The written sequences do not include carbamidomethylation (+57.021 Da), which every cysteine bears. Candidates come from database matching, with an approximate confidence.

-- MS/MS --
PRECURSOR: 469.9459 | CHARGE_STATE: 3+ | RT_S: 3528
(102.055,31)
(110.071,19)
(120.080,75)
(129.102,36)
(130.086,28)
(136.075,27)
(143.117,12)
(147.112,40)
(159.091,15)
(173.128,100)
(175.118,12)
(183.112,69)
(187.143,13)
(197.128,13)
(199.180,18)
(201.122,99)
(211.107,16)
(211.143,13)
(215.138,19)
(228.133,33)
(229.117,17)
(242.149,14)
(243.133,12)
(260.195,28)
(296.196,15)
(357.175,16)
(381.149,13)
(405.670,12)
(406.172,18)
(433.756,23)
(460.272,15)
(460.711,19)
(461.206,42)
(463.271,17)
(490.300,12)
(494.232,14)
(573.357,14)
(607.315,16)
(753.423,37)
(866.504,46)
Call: EVLSLLENHLLK - very strong
Modified residues: none | Formula: C64H110N16O19 | Error: +1.8 ppm | Explained intensity: 45% | Backbone bonds with an ion: 7 of 11 | Peptide ends: one end was not made by the enzyme | Order not fixed by the main ion series: E1-V2, L3-S4, E7-H9
Ions assigned: 102.06 is a1; 110.07 is imm(H); 129.10 is y1-H2O; 130.09 is y1-NH3; 147.11 is y1; 187.14 is y3^2; 201.12 is a2; 211.11 is b2-H2O; 229.12 is b2; 260.20 is y2; 357.18 is int LEN; 381.15 is int ENH; 433.76 is y7^2; 490.30 is y8^2; 494.23 is int LENH; 753.42 is y6; 866.50 is y7

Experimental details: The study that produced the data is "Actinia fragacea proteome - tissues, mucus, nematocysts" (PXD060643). Sample: Actinia fragacea. Sample details: extract: SDT buffer protein extract, trypsin digest. Proteolysis was carried out with trypsin. Data were collected on Q Exactive HF.